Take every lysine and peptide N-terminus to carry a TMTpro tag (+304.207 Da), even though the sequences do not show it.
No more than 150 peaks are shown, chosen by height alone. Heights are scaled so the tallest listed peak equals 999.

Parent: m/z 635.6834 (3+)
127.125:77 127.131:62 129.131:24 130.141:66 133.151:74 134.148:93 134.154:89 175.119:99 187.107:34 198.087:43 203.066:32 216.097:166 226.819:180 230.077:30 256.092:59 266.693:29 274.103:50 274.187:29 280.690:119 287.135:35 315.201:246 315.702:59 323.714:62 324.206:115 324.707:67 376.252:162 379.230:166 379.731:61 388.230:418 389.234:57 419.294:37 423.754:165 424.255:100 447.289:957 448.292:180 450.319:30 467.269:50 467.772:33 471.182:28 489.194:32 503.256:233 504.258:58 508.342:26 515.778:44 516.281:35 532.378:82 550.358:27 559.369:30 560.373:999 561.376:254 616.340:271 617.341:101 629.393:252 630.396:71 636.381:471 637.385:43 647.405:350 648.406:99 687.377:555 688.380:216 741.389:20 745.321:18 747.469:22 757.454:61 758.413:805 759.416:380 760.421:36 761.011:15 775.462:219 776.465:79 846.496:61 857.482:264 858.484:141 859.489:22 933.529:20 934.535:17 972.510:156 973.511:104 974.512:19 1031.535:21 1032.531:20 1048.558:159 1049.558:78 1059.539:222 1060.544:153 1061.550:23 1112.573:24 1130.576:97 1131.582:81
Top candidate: AAISQASDVAALDNVR (99%)
Modifications: only the fixed ones
Chemical formula: C74[13C]7H138N22[15N]2O28
Calculated monoisotopic mass: 1904.0288 Da
Matched intensity: 81%
Bonds covered: 15 of 15
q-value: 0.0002
Measured neutral mass: 1904.028 Da
Peak assignments: tag reporter (127.125) | tag reporter (127.131) | tag reporter (129.131) | tag reporter (130.141) | tag reporter (133.151) | tag reporter (134.148) | tag reporter (134.154) | y1 (175.119) | int SQ-H2O (198.087) | int SD (203.066) | int SQ (216.097) | int DN (230.077) | int ASD-H2O (256.092) | int ASD (274.103) | y2 (274.187) | int SQA (287.135) | b1 (376.252) | y3 (388.230) | y3 M+1 (389.234) | a2 (419.294) | b2 (447.289) | b2 M+1 (448.292) | y4 (503.256) | y4 M+1 (504.258) | a3 (532.378) | b3 (560.373) | b3 M+1 (561.376) | y5 (616.340) | y5 M+1 (617.341) | b4-H2O (629.393) | b4-H2O M+1 (630.396) | b4 (647.405) | b4 M+1 (648.406) | y6 (687.377) | y6 M+1 (688.380) | y7-NH3 (741.389) | a5 (747.469) | b5-H2O (757.454) | y7 (758.413) | y7 M+1 (759.416) | y7 M+2 (760.421) | b5 (775.462) | b5 M+1 (776.465) | b6 (846.496) | y8 (857.482) | y8 M+1 (858.484) | y8 M+2 (859.489) | b7 (933.529) | b7 M+1 (934.535) | y9 (972.510) | y9 M+1 (973.511) | y9 M+2 (974.512) | b8-NH3 (1031.535) | b8-NH3 M+1 (1032.531) | b8 (1048.558) | b8 M+1 (1049.558) | y10 (1059.539) | y10 M+1 (1060.544) | y10 M+2 (1061.550) | y11-H2O (1112.573) | y11 (1130.576) | y11 M+1 (1131.582)

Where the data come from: The proteins had been digested by trypsin. For these measurements the instrument was Orbitrap Fusion Lumos.